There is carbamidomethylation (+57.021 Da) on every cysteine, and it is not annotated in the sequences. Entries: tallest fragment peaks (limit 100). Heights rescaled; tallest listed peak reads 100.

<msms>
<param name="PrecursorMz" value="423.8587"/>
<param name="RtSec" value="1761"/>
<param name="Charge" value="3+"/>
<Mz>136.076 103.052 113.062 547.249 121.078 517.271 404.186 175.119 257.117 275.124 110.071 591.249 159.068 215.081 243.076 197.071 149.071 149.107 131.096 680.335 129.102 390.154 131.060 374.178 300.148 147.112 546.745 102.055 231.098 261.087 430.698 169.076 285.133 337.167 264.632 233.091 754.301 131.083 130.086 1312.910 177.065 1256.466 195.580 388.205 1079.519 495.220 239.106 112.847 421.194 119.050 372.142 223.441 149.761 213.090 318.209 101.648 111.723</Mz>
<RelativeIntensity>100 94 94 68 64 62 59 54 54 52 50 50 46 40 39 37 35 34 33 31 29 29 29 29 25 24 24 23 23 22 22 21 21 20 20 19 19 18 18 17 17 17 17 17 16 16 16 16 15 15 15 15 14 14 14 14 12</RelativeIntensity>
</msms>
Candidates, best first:
1. HHDAEYINDR, 99%
Chemical formula: C53H76N18O19; Calculated monoisotopic mass: 1268.5534 Da; Matched intensity: 31%; Backbone bonds with an ion: 7 of 9; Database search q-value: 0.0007; Taxon: Physcomitrium patens
Assigned peaks: 136.08 immonium Y, 517.27 y_4, 404.19 y_3, 175.12 y_1, 257.12 b_2-H2O, 275.12 b_2, 110.07 immonium H, 680.34 y_5, 390.15 b_3, 102.06 immonium E, 231.10 b_4 2+, 195.58 b_3 2+, 372.14 b_3-H2O

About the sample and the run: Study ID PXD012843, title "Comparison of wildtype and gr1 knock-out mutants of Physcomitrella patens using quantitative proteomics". The sample analysed here came from Physcomitrium patens. The sample: material: protonema; treatment: low light; mixed genotypes: wild type background (plastid roGFP2 sensor line) and gr1 knockout. The digest was prepared with trypsin. Mass spectrometer Q Exactive, fragmentation HCD.